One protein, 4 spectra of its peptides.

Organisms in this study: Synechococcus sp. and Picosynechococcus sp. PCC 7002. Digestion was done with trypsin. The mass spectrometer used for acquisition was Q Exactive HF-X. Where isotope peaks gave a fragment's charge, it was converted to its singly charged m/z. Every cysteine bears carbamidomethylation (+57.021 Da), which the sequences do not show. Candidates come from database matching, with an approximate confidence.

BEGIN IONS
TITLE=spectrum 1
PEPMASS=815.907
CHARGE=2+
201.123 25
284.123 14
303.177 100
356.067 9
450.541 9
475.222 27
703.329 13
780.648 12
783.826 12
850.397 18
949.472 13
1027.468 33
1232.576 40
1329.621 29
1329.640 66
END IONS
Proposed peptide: TVTPPADVFIDGDQR 0.99
Annotation: 201.123 b2, 284.123 internal PAD, 303.177 y2, 475.222 y4, 703.329 y6, 850.397 y7, 949.472 y8, 1232.576 y11, 1329.640 y12

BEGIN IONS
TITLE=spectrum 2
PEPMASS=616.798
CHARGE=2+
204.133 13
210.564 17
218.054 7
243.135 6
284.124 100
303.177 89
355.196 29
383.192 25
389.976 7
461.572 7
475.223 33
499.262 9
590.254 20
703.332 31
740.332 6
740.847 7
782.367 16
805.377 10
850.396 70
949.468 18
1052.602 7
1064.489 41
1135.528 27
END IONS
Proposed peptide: PADVFIDGDQR 0.99
Annotation: 284.124 b3, 303.177 y2, 355.196 a4, 383.192 b4, 475.223 y4, 590.254 y5, 703.332 y6, 850.396 y7, 949.468 y8, 1064.489 y9, 1135.528 y10

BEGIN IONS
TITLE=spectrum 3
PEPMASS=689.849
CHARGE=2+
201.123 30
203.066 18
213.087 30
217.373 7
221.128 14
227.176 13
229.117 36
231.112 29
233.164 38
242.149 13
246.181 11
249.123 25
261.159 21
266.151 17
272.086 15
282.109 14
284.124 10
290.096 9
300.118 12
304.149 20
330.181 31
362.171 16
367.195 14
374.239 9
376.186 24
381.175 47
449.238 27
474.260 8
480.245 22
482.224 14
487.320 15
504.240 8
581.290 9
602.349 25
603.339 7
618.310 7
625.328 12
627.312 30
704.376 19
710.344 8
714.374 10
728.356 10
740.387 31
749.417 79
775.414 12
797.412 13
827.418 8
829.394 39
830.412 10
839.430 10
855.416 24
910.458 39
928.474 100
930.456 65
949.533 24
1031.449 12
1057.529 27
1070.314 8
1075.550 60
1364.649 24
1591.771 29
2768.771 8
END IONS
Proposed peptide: FTVTPPADVFIDG 0.99
Annotation: 221.128 a2, 231.112 b2-H2O, 249.123 b2, 266.151 internal PPA, 284.124 internal PAD, 304.149 y3, 330.181 b3-H2O, 362.171 internal DVF, 367.195 internal TPPA, 376.186 internal FID, 381.175 internal PPAD, 449.238 b4, 480.245 internal PPADV, 625.328 b6-H2O, 627.312 internal PPADVF, 714.374 b7, 829.394 b8, 910.458 b9-H2O, 928.474 b9, 930.456 y9, 1057.529 b10-H2O, 1075.550 b10

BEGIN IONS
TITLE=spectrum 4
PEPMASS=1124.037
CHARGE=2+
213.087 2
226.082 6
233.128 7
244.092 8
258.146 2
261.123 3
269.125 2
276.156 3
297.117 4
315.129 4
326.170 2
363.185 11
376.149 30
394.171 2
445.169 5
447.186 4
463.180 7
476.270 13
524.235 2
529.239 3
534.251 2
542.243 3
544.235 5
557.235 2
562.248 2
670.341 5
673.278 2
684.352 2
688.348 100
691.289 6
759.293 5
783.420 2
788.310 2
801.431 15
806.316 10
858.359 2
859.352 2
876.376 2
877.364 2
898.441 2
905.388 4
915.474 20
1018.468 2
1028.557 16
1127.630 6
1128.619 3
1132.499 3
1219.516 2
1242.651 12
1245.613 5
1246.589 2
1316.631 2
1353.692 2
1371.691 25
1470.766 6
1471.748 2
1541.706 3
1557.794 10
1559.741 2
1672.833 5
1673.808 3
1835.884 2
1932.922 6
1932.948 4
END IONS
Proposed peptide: ENAPYDSVEDVLNIPDLSEK 0.99
Annotation: 213.087 internal PD, 226.082 b2-H2O, 233.128 internal PY-CO, 244.092 b2, 258.146 y2-H2O, 261.123 internal PY, 276.156 y2, 297.117 b3-H2O, 315.129 b3, 326.170 internal IPD, 363.185 y3, 376.149 internal PYD, 394.171 b4-H2O, 447.186 internal APYD, 463.180 internal PYDS, 476.270 y4, 542.243 internal PDLSE, 557.235 b5-H2O, 562.248 internal PYDSV, 670.341 y6-H2O, 688.348 y6, 691.289 internal PYDSVE, 759.293 b7-H2O, 783.420 y7-H2O, 801.431 y7, 858.359 b8-H2O, 859.352 b8-NH3, 876.376 b8, 898.441 y8-NH3, 915.474 y8, 1028.557 y9, 1127.630 y10, 1219.516 b11, 1242.651 y11, 1353.692 y12-H2O, 1371.691 y12, 1470.766 y13, 1541.706 b14-H2O, 1557.794 y14, 1672.833 y15, 1835.884 y16, 1932.948 y17

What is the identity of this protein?
Photosystem II extrinsic protein U (psbU, P74765, Picosynechococcus sp.).

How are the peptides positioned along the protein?
ENAPYDSVEDVLNIPDLSEK (86-105), FTVTPPADVFIDG (117-129), TVTPPADVFIDGDQR (118-132), PADVFIDGDQR (122-132).

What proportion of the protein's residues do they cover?
In residues: 36 of 138, or 26%.